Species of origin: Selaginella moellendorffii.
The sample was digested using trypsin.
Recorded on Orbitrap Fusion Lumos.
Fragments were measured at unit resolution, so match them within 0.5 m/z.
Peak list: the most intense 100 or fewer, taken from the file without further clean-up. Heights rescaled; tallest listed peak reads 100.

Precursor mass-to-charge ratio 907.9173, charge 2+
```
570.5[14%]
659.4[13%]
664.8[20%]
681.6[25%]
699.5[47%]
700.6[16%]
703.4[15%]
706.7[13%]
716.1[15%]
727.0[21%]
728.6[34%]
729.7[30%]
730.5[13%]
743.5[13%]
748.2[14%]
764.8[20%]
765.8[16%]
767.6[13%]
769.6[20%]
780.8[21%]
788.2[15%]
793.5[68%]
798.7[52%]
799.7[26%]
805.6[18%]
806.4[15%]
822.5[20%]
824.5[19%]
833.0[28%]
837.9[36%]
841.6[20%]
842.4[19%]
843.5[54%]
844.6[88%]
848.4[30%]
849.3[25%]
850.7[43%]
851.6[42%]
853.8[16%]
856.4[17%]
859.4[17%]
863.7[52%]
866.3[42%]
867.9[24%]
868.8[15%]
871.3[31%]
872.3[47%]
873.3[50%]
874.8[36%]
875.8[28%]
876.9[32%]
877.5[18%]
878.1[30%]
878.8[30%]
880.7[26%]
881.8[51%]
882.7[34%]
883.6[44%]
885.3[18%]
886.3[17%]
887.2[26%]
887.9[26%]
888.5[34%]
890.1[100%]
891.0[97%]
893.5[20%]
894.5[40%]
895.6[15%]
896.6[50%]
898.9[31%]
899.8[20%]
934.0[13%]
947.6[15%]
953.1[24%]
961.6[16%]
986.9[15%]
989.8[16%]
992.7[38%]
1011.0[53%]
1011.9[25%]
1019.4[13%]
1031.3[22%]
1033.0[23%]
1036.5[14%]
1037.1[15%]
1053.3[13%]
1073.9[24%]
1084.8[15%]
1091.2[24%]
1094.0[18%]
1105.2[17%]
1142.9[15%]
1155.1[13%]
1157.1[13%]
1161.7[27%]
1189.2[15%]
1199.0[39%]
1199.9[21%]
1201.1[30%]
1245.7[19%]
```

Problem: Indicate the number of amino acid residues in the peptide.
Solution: The peptide is 16 residues long.

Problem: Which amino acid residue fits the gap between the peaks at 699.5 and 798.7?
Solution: Gap of 99.2 observed, consistent with residue mass 99.1 for valine (V).

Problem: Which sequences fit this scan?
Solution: DDEEQGMVLVEHANTK
Estimated probability: 98%
Close rivals: nothing close

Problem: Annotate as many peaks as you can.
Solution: 570.5 (y5), 699.5 (y6 +E), 798.7 (y7 +V), 1011.0 (y9 +VL), 1199.0 (y11 +GM), 728.6 (y13++ +EQ), 850.7 (y15++ +DE), 805.6 (b7), 1245.7 (b11), 898.9 (prec-H2O++), 700.6 (y6 13C), 799.7 (y7 13C), 1011.9 (y9 13C), 1199.9 (y11 13C)

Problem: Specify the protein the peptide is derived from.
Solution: Sugar phosphate transporter domain-containing protein (SELMODRAFT_169825, D8RB82), residues 325 to 340.

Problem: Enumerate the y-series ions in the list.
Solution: y5, y6, y7, y9, y11, y13 and y15.

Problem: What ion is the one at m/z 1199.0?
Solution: mz=1199.0; ion=y11; description=the last 11 residues (GMVLVEHANTK), charge 1+